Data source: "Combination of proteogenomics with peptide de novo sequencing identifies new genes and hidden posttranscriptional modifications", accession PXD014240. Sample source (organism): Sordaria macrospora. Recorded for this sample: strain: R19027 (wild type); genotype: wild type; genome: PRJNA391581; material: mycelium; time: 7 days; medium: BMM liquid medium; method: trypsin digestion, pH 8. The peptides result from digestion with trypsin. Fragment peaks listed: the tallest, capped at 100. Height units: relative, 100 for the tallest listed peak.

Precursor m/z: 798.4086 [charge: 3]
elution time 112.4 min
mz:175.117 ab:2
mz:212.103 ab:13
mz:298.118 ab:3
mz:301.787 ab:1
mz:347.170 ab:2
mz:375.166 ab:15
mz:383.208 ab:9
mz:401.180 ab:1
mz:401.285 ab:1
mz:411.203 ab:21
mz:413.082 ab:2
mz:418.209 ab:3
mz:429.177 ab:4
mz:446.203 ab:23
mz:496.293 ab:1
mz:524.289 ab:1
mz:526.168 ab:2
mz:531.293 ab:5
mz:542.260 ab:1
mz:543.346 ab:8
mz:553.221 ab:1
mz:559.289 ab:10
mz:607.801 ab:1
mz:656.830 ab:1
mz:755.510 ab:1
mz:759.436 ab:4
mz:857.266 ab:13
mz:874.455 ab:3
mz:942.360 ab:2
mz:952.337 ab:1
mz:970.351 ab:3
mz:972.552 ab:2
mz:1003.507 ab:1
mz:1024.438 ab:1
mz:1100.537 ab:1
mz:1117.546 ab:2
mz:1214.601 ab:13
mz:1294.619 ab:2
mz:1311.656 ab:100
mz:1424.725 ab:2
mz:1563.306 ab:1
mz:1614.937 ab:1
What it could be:
#1 (-17.03)-QWIIPNYALPPNEDQTEILR	99%
Formula: C110H165N27O33
Mass error: -1.0 ppm
Explained intensity: 80%
Backbone bonds with an ion: 12 of 19
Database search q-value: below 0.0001
From protein: Glutamate decarboxylase (SMACR_01357, A0A8S8ZUT5)
Residues whose order the peaks leave open: Q1-W2, P5-A8, Q15-E17
What each peak is:
- y1+, 175.12
- internal PN, 212.10
- b2+, 298.12
- internal PNY, 375.17
- a3+, 383.21
- y3+, 401.29
- b3+, 411.20
- internal PNYA, 446.20
- a4+, 496.29
- b4+, 524.29
- internal PPNED, 553.22
- y9++, 559.29
- y10++, 607.80
- y6+, 759.44
- y7+, 874.46
- y8+, 1003.51
- y9-NH3+, 1100.54
- y9+, 1117.55
- y10+, 1214.60
- y11-NH3+, 1294.62
- y11+, 1311.66
- y12+, 1424.73